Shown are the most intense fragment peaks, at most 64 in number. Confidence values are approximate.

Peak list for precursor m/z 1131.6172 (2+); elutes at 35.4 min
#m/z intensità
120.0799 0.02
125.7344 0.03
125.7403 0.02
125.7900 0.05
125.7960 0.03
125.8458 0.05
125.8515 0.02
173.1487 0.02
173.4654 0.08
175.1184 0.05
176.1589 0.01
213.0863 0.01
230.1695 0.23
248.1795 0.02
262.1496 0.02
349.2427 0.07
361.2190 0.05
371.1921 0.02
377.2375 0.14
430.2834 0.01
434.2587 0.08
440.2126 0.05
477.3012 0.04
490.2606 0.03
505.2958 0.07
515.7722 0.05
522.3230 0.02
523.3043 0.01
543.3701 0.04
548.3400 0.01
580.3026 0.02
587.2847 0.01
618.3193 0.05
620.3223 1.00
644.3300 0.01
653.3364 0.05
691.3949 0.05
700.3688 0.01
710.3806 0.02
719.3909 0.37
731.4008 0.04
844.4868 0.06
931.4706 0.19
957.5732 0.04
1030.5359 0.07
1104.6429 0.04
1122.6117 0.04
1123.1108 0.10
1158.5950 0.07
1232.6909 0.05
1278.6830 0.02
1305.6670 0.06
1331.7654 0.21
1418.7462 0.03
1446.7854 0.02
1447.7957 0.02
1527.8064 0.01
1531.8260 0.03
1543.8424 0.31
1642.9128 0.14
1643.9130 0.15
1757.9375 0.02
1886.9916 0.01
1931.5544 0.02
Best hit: [TMT6plex]-FGADVPDVQFLLLQEVSR - high, 99%
Mods: a TMT 6/10/11-plex tag on the N-terminus
Elemental formula: C101[13C]4H165N24[15N]O30
Calculated monoisotopic mass: 2261.2259 Da
Backbone bonds with an ion: 17 of 17
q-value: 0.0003
From protein: Putative RNA-binding protein (CTHT_0016200, G0S271)
Residues: 747-764
Measured neutral mass: 2261.220 Da
Assigned peaks: 175.12 -> y1, 262.15 -> y2, 361.22 -> y3, 490.26 -> y4, 618.32 -> y5, 731.40 -> y6, 844.49 -> y7, 957.57 -> y8, 1104.64 -> y9, 1232.69 -> y10, 1331.77 -> y11, 1446.79 -> y12, 1543.84 -> y13, 1642.91 -> y14, 1757.94 -> y15, 377.24 -> b1, 434.26 -> b2, 505.30 -> b3, 620.32 -> b4, 719.39 -> b5, 931.47 -> b7, 1030.54 -> b8, 1158.60 -> b9, 1305.67 -> b10, 1418.75 -> b11, 1531.83 -> b12, 349.24 -> a1, 477.30 -> a3, 691.39 -> a5, 1122.61 -> precursor-18^2, 1123.11 -> precursor-17^2, 213.09 -> int(PD), 371.19 -> int(LQE), 440.21 -> int(PDVQ), 587.28 -> int(PDVQF), 700.37 -> int(PDVQFL), 120.08 -> imm F, 230.17 -> cleaved tag, 1447.80 -> y12 isotope, 1643.91 -> y14 isotope

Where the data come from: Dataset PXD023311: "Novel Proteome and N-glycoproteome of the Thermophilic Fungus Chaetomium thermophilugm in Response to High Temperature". Species sampled: Thermochaetoides thermophila. Sample details: strain: CGMCC 3.17990; material: mycelium; medium: CCM medium; time: 3 days growth; temperature: 30, 50 and 55 °C mixed in one TMT set; fraction: 8. Proteolysis was carried out with trypsin. Data were collected with HCD fragmentation on Q Exactive Plus.